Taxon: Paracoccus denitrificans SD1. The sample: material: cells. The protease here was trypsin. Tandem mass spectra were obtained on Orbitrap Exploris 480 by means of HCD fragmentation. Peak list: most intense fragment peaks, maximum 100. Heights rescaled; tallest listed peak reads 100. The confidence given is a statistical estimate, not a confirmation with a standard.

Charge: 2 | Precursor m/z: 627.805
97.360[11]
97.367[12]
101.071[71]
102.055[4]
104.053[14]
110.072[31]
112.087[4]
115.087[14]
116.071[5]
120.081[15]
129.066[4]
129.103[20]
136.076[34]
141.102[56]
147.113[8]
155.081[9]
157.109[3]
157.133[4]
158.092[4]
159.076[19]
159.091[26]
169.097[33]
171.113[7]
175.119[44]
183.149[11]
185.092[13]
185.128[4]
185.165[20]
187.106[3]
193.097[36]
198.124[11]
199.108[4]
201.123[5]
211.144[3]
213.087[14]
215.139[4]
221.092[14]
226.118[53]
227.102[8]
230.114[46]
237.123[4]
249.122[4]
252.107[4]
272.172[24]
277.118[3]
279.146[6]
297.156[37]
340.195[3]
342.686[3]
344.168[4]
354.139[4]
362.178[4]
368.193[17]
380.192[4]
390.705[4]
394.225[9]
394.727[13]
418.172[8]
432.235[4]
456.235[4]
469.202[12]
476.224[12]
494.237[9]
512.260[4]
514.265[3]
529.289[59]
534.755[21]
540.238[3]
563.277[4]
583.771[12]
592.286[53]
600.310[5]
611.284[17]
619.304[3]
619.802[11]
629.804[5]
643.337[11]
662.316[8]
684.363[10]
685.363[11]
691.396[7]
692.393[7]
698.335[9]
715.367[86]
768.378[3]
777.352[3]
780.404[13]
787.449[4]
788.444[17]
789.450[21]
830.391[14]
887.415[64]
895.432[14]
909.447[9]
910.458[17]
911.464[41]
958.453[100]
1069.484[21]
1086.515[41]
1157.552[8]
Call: APQAGDWPAWR, confident, 99%
Mods: none
Elemental formula: C58H79N17O15
Monoisotopic mass: 1253.5942 Da
Bonds covered: 9 of 10
From protein: GCN5-related N-acetyltransferase (Pden_3879, A1B8V1)
Location: 19-29
Organism: Paracoccus denitrificans
Neutral mass: 1253.595 Da
Ion assignments: 175.119 (y(1)) | 432.235 (y(3)) | 529.289 (y(4)) | 715.367 (y(5)) | 830.391 (y(6)) | 887.415 (y(7)) | 958.453 (y(8)) | 1086.515 (y(9)) | 592.286 (y(10)(2+)) | 169.097 (b(2)) | 297.156 (b(3)) | 368.193 (b(4)) | 540.238 (b(6)) | 157.109 (y(1)-H2O) | 158.092 (y(1)-NH3) | 344.168 (y(2)-NH3) | 512.260 (y(4)-NH3) | 698.335 (y(5)-NH3) | 1069.484 (y(9)-NH3) | 534.755 (y(9)-H2O(2+)) | 583.771 (y(10)-NH3(2+)) | 279.146 (b(3)-H2O) | 141.102 (a(2)) | 129.066 (int AG) | 198.124 (int PQ-CO) | 226.118 (int PQ) | 469.202 (int PQAGD) | 101.071 (imm Q) | 112.087 (imm R-NH3) | 159.091 (imm W)